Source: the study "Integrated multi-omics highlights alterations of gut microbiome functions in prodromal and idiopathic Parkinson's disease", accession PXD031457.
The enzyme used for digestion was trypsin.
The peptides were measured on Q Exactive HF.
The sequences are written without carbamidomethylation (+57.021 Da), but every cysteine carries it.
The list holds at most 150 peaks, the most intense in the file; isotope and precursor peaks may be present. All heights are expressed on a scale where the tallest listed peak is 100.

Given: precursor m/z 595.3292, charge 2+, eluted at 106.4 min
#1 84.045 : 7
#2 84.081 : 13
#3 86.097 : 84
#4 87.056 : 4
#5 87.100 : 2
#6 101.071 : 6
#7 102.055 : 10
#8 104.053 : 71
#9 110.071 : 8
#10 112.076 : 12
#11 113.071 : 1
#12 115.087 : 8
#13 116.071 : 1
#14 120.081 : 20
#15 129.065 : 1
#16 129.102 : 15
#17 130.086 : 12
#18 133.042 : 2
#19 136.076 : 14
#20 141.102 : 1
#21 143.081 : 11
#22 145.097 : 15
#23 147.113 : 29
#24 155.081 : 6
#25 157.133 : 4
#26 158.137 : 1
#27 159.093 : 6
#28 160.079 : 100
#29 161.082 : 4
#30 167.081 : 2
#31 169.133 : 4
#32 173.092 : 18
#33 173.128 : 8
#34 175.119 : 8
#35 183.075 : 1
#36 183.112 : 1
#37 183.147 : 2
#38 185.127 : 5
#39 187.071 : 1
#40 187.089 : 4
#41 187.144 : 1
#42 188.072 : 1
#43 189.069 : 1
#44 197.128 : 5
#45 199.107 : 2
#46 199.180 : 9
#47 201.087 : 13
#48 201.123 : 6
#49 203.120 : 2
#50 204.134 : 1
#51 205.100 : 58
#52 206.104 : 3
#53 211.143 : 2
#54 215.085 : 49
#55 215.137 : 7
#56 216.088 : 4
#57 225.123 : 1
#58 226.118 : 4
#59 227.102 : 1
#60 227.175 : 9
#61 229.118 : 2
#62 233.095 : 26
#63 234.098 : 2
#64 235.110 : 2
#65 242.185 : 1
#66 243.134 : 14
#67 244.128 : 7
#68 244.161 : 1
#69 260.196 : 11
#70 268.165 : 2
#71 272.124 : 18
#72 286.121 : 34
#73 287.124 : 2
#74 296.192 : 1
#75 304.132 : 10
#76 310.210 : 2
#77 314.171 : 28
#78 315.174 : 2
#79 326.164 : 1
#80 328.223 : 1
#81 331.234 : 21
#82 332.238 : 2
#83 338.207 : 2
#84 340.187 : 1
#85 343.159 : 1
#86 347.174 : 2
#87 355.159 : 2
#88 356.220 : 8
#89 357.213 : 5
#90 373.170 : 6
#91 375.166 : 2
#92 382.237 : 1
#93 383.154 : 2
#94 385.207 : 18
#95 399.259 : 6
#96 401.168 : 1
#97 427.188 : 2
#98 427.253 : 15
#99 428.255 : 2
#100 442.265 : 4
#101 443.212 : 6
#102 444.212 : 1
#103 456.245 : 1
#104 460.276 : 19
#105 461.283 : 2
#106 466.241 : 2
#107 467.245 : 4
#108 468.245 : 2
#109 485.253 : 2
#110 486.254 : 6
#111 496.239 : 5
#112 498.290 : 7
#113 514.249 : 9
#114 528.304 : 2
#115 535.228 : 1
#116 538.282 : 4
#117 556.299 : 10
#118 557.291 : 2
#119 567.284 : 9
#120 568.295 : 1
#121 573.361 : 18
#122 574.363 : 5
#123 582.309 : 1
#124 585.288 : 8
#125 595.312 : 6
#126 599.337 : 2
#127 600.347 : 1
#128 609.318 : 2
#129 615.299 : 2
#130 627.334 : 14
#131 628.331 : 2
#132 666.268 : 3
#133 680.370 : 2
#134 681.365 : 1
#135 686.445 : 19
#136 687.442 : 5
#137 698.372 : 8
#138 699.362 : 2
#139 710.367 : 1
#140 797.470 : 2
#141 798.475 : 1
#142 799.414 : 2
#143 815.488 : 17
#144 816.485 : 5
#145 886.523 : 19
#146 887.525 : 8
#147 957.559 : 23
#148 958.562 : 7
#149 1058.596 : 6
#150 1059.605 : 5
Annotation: 86.097 is Imm-L/I | 104.053 is Imm-M | 205.100 is a2+ | 215.085 is b2-H2O+ | 286.121 is b3-H2O+ | 147.113 is y1+ | 314.171 is int AEI | 233.095 is b2+ | 957.559 is y9+ | 331.234 is y3+ | 460.276 is y4+ | 886.523 is y8+ | 686.445 is y6+ | 173.092 is int TA | 272.124 is int AAE | 573.361 is y5+ | 385.207 is int AAEI | 815.488 is y7+ | 129.102 is y1-H2O+ | 145.097 is int TA-CO | 427.253 is int AEII | 243.134 is int EI | 84.081 is Imm-K-NH3 | 201.087 is int AE | 130.086 is y1-NH3+ | 260.196 is y2+ | 143.081 is int AA | 304.132 is b3+ | 102.055 is Imm-E | 199.180 is int II-CO | 227.175 is int II | 887.525 is y8+ isotope | 115.087 is int AA-CO | 356.220 is int EII | 84.045 is Imm-E-H2O | 244.128 is int TAA | 958.562 is y9+ isotope | 215.137 is int EI-CO | 155.081 is int TA-H2O | 373.170 is int TAAE | 816.485 is y7+ isotope | 574.363 is y5+ isotope | 185.127 is int AI | 442.265 is y4-H2O+ | 216.088 is b2-H2O+ isotope | 157.133 is int AI-CO | 226.118 is int TAA-H2O | 206.104 is a2+ isotope | 87.100 is Imm-L/I isotope | 428.255 is int AEII isotope | 347.174 is a4+ | 338.207 is int EII-H2O | 461.283 is y4+ isotope | 797.470 is y7-H2O+ | 287.124 is b3-H2O+ isotope | 315.174 is int AEI isotope | 332.238 is y3+ isotope | 375.166 is b4+ | 234.098 is b2+ isotope | 242.185 is y2-H2O+ | 798.475 is y7-H2O+ isotope | 225.123 is int EI-H2O | 183.075 is int AE-H2O | 158.137 is int AI-CO isotope
Call: MTAAEIIEAIK
Confidence: almost certain, 99%
Theoretical neutral mass: 1188.6424 Da
Precursor error: +1.2 ppm
Intensity explained: 67%
Bond coverage: 9 of 10
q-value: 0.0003
Precursor neutral mass: 1188.644 Da